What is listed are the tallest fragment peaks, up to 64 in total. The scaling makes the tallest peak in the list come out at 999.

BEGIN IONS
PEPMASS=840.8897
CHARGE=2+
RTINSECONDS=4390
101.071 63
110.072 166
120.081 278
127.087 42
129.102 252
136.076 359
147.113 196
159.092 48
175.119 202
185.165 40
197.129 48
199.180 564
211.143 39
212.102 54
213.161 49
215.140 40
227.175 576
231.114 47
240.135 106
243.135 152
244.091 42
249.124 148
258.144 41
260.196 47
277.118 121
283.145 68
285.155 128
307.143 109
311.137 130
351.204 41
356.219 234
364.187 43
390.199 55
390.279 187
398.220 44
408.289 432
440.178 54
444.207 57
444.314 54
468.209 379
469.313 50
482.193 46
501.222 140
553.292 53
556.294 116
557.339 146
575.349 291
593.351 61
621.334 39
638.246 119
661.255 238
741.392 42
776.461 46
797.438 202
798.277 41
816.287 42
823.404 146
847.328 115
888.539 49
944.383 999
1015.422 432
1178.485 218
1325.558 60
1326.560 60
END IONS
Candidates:
1. LLEFYAPWC[Carbamidomethyl]GHC[Carbamidomethyl]K, 0.50
2. LIEFYAPWC[Carbamidomethyl]GHC[Carbamidomethyl]K, 0.50
Leucine and isoleucine cannot be told apart here.
Peaks accounted for under the best match:
110.072,imm. H
120.081,imm. F
129.102,y1-H2O+
136.076,imm. Y
147.113,y1+
159.092,imm. W
199.180,a2+
215.140,internal LE-CO
227.175,b2+
243.135,internal LE
249.124,internal EF-CO
277.118,internal EF
283.145,internal FY-CO
307.143,y2+
311.137,internal FY
356.219,b3+
440.178,internal EFY
444.207,y3+
501.222,y4+
638.246,internal PWC[Carbamidomethyl]GH
661.255,y5+
798.277,internal PWC[Carbamidomethyl]GHC[Carbamidomethyl]
847.328,y6+
944.383,y7+
1015.422,y8+
1178.485,y9+
1325.558,y10+
1326.560,y10+ M+1

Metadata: The sample analysed here came from Homo sapiens. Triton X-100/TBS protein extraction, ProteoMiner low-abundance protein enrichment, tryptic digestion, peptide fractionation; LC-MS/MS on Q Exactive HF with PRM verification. Recorded for this sample: material: liver tissue; method: LC-MS/MS, Q Exactive HF. Fragmentation | HCD.